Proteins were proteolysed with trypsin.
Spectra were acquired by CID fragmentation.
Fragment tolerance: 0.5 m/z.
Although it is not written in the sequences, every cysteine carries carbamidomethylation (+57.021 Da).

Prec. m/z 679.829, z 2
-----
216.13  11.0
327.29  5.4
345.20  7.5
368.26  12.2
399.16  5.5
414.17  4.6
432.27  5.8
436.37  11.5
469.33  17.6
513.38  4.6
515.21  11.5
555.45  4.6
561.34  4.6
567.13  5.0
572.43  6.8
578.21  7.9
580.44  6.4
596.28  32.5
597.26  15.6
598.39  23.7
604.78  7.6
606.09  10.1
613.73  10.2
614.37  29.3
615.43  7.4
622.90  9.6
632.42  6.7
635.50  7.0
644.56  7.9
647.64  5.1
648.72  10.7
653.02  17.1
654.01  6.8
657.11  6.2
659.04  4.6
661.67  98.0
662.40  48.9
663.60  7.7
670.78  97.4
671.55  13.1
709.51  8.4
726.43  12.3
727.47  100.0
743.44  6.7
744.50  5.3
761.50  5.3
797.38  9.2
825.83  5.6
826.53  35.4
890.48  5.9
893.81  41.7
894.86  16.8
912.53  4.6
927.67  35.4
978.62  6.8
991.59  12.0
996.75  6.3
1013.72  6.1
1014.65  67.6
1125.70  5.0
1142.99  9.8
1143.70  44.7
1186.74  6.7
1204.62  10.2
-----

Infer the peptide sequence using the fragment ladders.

Precursor (2+) at m/z 679.829: neutral mass 1357.643 Da.

Starting from water plus a proton (19.018), the y series reads from the C-terminus:
y ion 368.26: +349.24 = a gap (could be W + Y, in either order)
y ion 469.33: +101.07 = T
y ion 598.39: +129.06 = E
y ion 727.47: +129.08 = E
y ion 826.53: +99.06 = V
y ion 927.67: +101.14 = T
y ion 1014.65: +86.98 = S
y ion 1143.70: +129.05 = E
From the last y ion to the intact peptide (MH+): 214.95 = a gap (could be K/Q + S, or N + T, in either order)

b series, N-terminal end first, starting from the mass of a proton (1.007):
b2 216.13: +215.12 = a gap (could be K/Q + S, or N + T, in either order)
b3 345.20: +129.07 = E
b4 432.27: +87.07 = S
b6 632.42: +200.15 = a gap (could be A + E, or L/I + S, or T + V, in either order)
b7 761.50: +129.08 = E
b8 890.48: +128.98 = E
b9 991.59: +101.11 = T
b11 1204.62: +213.03 = a gap (could be G + R, or N + V, in either order)
Mass difference, last b ion to MH+ minus H2O: 136.02 = an unresolved gap

From these steps alone: [215.12]ESTVEET[213.03][136.02].

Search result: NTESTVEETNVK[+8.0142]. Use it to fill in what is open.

215.12 = NT (calculated 215.091)
213.03 = NV (calculated 213.111)
136.02 = K[+8.0142] (calculated 136.109)
Its calculated mass is 1357.645 Da, and the precursor gives 1357.643.

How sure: near certain
Ion assignments:
b2: 216.13
b3-H2O: 327.29
b3: 345.20
y3: 368.26
b4-H2O: 414.17
b4: 432.27
y4: 469.33
b5-H2O: 515.21
y10^2+: 572.43
y5-H2O: 580.44
y5: 598.39
b6-H2O: 614.37
y11^2+: 622.90
b6: 632.42
precursor-H2O^2+: 670.78
y6-H2O: 709.51
y6: 727.47
b7-H2O: 743.44
b7: 761.50
y7: 826.53
b8: 890.48
y8: 927.67
b9: 991.59
y9: 1014.65
y10-H2O: 1125.70
y10: 1143.70
b11-H2O: 1186.74
b11: 1204.62